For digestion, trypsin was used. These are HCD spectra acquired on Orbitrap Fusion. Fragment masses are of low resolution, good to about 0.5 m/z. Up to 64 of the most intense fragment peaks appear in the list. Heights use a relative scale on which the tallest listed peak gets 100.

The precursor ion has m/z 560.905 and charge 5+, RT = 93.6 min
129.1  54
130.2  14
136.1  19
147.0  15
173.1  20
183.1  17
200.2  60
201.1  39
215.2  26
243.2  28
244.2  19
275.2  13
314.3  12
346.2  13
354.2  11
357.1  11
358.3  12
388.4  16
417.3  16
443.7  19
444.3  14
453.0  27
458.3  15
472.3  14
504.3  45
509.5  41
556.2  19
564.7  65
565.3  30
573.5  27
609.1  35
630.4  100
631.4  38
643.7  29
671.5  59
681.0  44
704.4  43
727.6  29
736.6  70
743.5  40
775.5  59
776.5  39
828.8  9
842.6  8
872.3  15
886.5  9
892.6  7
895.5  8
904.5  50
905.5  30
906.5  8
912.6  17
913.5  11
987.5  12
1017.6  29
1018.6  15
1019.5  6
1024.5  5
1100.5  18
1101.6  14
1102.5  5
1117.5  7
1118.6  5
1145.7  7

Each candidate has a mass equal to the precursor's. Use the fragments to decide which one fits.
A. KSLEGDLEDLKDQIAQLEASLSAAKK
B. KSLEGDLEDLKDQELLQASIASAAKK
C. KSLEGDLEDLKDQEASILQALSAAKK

A, KSLEGDLEDLKDQIAQLEASLSAAKK. In terms of matched b and y ions, the counts are 27 for A, 18 for B and 16 for C.

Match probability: 0.99
Marked peaks:
129.1  y1-H2O
147.0  y1
275.2  y2
346.2  y3
388.4  y8(2+)
417.3  y4
453.0  y9(2+)
458.3  b4
504.3  y5
509.5  y10(2+)
573.5  y11(2+)
609.1  y12(2+)
630.4  b6
631.4  b6+i
704.4  y7
727.6  b13-H2O(2+)
736.6  b13(2+)
743.5  b7
775.5  y8
776.5  y8+i
828.8  b15(2+)
872.3  b8
886.5  y9-H2O
892.6  b16(2+)
904.5  y9
905.5  y9+i
987.5  b9
1017.6  y10
1018.6  y10+i
1100.5  b10
1101.6  b10+i
1145.7  y11